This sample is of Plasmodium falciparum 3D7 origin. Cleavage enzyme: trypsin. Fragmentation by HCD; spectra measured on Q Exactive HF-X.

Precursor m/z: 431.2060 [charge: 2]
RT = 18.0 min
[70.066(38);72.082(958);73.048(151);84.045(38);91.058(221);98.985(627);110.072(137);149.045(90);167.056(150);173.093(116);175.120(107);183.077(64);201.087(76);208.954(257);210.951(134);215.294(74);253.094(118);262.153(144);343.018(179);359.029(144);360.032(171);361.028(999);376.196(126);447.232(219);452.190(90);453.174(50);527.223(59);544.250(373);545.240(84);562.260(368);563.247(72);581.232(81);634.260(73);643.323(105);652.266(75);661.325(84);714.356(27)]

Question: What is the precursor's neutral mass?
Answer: Result 860.397 Da; calc: (m/z − 1.00728) × 2.

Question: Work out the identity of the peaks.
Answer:
| m/z | ion |
|---|---|
| 72.082 | imm. V |
| 544.250 | y5-18 |
| 562.260 | y5 |
| 447.232 | y4 |
| 376.196 | y3 |
| 173.093 | a2 |
| 175.120 | y1 |
| 643.323 | y6-18 |
| 661.325 | y6 |
| 545.240 | y5-17 |
| 201.087 | b2 |
| 183.077 | b2-18 |
| 84.045 | imm. E-18 |

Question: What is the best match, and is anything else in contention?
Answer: AEVDASNR
Probability: 99%

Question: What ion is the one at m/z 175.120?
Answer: m/z 175.120 is due to y1, that is, the last residue (R), charge 1+.

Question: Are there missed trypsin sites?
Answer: No missed cleavages.

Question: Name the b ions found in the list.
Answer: b2.